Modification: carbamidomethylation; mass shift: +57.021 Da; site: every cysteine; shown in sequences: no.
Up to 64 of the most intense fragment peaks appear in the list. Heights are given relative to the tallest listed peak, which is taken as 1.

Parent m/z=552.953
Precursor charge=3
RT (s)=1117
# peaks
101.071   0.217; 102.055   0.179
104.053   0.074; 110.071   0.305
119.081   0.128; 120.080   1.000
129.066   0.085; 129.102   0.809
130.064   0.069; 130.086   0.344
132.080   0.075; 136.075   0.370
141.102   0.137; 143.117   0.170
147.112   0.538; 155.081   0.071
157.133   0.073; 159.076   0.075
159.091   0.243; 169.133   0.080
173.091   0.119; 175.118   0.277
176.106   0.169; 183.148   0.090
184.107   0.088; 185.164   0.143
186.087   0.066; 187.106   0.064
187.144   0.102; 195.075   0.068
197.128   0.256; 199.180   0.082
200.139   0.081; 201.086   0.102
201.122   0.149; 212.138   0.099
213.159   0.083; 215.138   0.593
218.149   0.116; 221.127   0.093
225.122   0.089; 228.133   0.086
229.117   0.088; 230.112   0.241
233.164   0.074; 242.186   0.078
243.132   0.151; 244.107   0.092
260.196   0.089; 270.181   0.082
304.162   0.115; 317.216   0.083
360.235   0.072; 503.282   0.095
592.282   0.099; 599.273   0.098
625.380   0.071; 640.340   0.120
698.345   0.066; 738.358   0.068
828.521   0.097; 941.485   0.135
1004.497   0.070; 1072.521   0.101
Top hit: ELLTQMGMLHADVAK [confident]
Modified residues: none
Matched intensity: 42%
Annotation: immonium Q at 101.07; a1 at 102.06; immonium M at 104.05; immonium H at 110.07; y1-H2O at 129.10; y1-NH3 at 130.09; y1 at 147.11; y2-H2O at 200.14; y2-NH3 at 201.12; a2 at 215.14; y2 at 218.15; b2-H2O at 225.12; b2 at 243.13; y3 at 317.22; y5 at 503.28; y11-NH3 2+ at 592.28; y6 at 640.34; b6-H2O at 698.35; y9 at 941.49; y10 at 1072.52

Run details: Peptides were produced with trypsin as the protease. Fragmentation by HCD; spectra measured on Q Exactive HF.